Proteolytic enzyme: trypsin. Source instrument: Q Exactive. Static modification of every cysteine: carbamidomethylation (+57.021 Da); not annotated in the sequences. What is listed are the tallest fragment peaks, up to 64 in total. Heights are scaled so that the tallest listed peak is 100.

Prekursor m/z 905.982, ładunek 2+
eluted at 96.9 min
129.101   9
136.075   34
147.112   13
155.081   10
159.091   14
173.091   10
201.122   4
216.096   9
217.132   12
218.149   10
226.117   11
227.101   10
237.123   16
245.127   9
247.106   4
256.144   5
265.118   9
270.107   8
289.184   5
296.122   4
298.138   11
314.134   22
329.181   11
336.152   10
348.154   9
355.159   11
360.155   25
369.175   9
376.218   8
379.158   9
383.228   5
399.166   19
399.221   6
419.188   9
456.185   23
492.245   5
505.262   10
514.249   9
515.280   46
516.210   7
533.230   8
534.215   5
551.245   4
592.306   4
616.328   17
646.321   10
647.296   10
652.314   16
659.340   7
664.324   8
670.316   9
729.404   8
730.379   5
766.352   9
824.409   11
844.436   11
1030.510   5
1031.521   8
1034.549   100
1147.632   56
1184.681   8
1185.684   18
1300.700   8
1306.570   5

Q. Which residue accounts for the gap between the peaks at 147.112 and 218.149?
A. The gap equals 71.037 and corresponds to alanine (A), which has a residue mass of 71.037.

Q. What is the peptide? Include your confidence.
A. TAYTNILPITAFEASAK 99%

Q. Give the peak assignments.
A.
129.101,y1-H2O
136.075,immonium Y
147.112,y1
155.081,b2-H2O
173.091,b2
201.122,y2-NH3
216.096,internal TN
218.149,y2
237.123,internal YT-CO
247.106,internal YT-H2O
265.118,internal YT
329.181,internal TNI
336.152,b3
348.154,internal AFE
376.218,y4
379.158,internal YTN
383.228,internal PITA
419.188,b4-H2O
492.245,internal YTNI
505.262,y5
533.230,b5-H2O
534.215,b5-NH3
551.245,b5
646.321,b6-H2O
647.296,b6-NH3
659.340,internal PITAFE
664.324,b6
729.404,y14-H2O^2+
824.409,y8
1034.549,y10
1147.632,y11

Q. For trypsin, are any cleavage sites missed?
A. Count: 0.

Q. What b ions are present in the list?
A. b2, b3, b5 and b6.

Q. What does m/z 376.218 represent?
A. The annotation at m/z 376.218 is y4, which stands for the last 4 residues (ASAK), charge 1+.